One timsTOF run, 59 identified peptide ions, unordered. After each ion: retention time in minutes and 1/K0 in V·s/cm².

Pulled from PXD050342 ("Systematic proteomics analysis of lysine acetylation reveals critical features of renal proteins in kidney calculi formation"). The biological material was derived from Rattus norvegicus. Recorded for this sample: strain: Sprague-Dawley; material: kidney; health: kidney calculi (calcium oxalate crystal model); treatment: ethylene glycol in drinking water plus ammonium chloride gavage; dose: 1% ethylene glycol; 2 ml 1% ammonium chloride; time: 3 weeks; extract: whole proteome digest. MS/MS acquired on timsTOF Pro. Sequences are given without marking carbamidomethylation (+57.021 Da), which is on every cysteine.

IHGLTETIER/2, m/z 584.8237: 22.0 min, 1/K0 0.956
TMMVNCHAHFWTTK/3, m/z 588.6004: 33.1 min, 1/K0 0.859
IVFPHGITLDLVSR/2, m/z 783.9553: 73.5 min, 1/K0 1.069
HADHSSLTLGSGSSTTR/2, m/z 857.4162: 10.4 min, 1/K0 1.104
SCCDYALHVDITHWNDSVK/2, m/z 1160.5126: 55.3 min, 1/K0 1.237
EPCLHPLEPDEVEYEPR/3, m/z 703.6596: 46.7 min, 1/K0 0.923
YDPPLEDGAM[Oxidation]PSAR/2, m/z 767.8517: 28.0 min, 1/K0 1.031
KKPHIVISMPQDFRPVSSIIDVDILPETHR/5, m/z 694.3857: 74.0 min, 1/K0 0.992
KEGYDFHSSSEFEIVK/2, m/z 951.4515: 39.7 min, 1/K0 1.165
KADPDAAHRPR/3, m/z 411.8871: 5.8 min, 1/K0 0.783
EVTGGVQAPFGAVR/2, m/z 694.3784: 44.1 min, 1/K0 0.992
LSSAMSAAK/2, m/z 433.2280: 9.7 min, 1/K0 0.784
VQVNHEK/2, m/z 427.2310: 5.4 min, 1/K0 0.788
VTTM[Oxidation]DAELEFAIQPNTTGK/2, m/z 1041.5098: 56.7 min, 1/K0 1.214
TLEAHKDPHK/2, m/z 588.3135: 5.0 min, 1/K0 0.903
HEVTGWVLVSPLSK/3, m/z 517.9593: 63.2 min, 1/K0 0.852
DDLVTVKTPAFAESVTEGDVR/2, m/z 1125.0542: 73.8 min, 1/K0 1.263
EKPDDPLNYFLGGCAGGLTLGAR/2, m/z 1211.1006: 78.7 min, 1/K0 1.334
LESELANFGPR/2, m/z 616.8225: 44.6 min, 1/K0 0.939
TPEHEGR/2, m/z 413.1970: 3.9 min, 1/K0 0.768
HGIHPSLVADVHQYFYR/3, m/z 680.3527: 49.0 min, 1/K0 1.006
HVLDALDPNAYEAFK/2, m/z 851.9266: 62.1 min, 1/K0 1.104
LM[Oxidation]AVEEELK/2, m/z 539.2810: 42.3 min, 1/K0 0.890
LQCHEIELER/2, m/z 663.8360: 21.2 min, 1/K0 0.980
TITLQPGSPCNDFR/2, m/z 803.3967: 44.5 min, 1/K0 1.063
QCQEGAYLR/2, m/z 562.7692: 14.7 min, 1/K0 0.927
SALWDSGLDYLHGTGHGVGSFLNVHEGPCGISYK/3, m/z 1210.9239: 75.5 min, 1/K0 1.189
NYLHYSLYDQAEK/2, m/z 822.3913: 36.9 min, 1/K0 1.093
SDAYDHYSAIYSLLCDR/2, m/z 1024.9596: 71.9 min, 1/K0 1.210
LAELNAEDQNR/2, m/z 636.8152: 16.8 min, 1/K0 0.941
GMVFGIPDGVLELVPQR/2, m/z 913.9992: 82.1 min, 1/K0 1.126
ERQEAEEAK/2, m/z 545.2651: 4.2 min, 1/K0 0.864
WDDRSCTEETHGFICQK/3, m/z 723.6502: 25.7 min, 1/K0 0.971
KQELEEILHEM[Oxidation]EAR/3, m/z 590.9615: 34.7 min, 1/K0 0.897
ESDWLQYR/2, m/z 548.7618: 41.5 min, 1/K0 0.863
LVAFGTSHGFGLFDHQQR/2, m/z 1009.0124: 56.5 min, 1/K0 1.251
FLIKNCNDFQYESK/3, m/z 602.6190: 38.0 min, 1/K0 0.871
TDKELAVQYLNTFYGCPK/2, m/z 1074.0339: 64.1 min, 1/K0 1.239
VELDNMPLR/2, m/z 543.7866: 43.0 min, 1/K0 0.886
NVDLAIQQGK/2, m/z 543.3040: 25.8 min, 1/K0 0.875
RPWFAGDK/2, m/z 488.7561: 20.1 min, 1/K0 0.828
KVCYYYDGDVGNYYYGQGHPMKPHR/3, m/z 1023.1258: 32.2 min, 1/K0 1.067
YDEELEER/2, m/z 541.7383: 14.4 min, 1/K0 0.894
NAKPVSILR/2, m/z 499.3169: 17.8 min, 1/K0 0.914
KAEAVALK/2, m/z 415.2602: 8.5 min, 1/K0 0.808
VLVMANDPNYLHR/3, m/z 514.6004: 38.6 min, 1/K0 0.813
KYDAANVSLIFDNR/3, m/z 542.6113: 55.7 min, 1/K0 0.817
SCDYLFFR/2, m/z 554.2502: 59.9 min, 1/K0 0.892
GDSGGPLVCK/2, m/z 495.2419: 12.9 min, 1/K0 0.830
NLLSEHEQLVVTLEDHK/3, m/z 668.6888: 54.7 min, 1/K0 0.947
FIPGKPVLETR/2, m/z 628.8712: 31.7 min, 1/K0 1.009
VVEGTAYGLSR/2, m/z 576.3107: 23.9 min, 1/K0 0.908
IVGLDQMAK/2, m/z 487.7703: 36.4 min, 1/K0 0.850
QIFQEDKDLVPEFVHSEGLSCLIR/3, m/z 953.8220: 77.7 min, 1/K0 1.147
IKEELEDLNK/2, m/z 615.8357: 20.2 min, 1/K0 0.944
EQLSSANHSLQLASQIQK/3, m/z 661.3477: 35.6 min, 1/K0 0.963
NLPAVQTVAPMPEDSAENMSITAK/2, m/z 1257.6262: 63.6 min, 1/K0 1.341
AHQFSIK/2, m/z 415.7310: 11.5 min, 1/K0 0.799
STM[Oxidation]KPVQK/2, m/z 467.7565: 4.1 min, 1/K0 0.821